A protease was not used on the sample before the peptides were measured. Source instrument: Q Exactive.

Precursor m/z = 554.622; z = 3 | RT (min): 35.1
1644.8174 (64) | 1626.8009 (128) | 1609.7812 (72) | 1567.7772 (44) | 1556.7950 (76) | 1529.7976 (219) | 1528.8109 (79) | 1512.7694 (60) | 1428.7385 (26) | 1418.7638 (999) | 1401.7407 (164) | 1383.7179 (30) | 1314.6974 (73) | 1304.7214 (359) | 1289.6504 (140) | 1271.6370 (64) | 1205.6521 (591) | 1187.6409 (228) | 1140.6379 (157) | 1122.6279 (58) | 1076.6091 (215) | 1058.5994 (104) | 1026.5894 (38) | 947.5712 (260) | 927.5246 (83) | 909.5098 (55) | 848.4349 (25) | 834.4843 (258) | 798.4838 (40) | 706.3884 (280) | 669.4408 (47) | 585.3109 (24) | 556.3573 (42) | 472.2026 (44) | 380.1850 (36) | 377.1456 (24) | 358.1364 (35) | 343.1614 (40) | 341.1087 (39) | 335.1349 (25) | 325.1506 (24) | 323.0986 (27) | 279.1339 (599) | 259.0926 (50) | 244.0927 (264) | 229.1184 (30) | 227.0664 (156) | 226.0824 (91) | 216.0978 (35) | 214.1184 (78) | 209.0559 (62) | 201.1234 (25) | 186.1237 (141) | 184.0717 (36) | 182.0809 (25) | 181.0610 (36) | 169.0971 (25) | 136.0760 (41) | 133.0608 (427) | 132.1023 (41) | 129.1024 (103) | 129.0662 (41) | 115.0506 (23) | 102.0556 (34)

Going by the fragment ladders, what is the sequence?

Precursor m/z 554.622 at 3+ works out to 1660.844 Da neutral mass.

y series, C-terminal residue first, counted from water plus a proton (19.018):
y1 182.0809: +163.0631 = Y
y2 279.1339: +97.0530 = P
y3 380.1850: +101.0511 = T
y? 706.3884: +326.2034 = a gap, not read here
y? 834.4843: +128.0959 = K
y? 947.5712: +113.0869 = L/I
y? 1076.6091: +129.0379 = E
y? 1205.6521: +129.0430 = E
y? 1304.7214: +99.0693 = V
y? 1418.7638: +114.0424 = N
From: last y ion; to: whole peptide (MH+); difference: 243.09 = possibly D + Q, or E + N, or G + W (order not shown)

b series, read from the N-terminus, beginning at a proton (1.007):
b2 244.0927: +243.0854 = possibly D + Q, or E + N, or G + W (order not shown)
b3 358.1364: +114.0437 = N
b? 1383.7179: +1025.5815 = a gap, not read here
From: last b ion; to: whole peptide (MH+ - H2O); difference: 260.12 = possibly L/I + M(+15.99), or P + Y (order not shown)

Partial sequence: <243.0854>NVEELK<326.2034>TPY. L = Leu or Ile.

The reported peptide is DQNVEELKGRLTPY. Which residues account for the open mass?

243.0854: DQ, 243.086 by calculation
326.2034: GRL, 326.207 by calculation
The whole peptide comes to 1660.842 Da, against 1660.844 measured.

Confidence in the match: 99%
Matched peaks:
102.0556 → imm. E
136.0760 → imm. Y
182.0809 → y1
186.1237 → int(KG)
201.1234 → int(VE-CO)
214.1184 → int(NV)
216.0978 → a2
226.0824 → b2-H2O
227.0664 → b2-NH3
229.1184 → int(VE)
244.0927 → b2
259.0926 → int(EE)
279.1339 → y2
325.1506 → int(NVE-H2O)
341.1087 → b3-NH3
343.1614 → int(NVE)
358.1364 → b3
380.1850 → y3
472.2026 → int(NVEE)
706.3884 → y6
834.4843 → y7
947.5712 → y8
1058.5994 → y9-H2O
1076.6091 → y9
1187.6409 → y10-H2O
1205.6521 → y10
1304.7214 → y11
1383.7179 → b12
1401.7407 → y12-NH3
1418.7638 → y12
1528.8109 → y13-H2O
1529.7976 → y13-NH3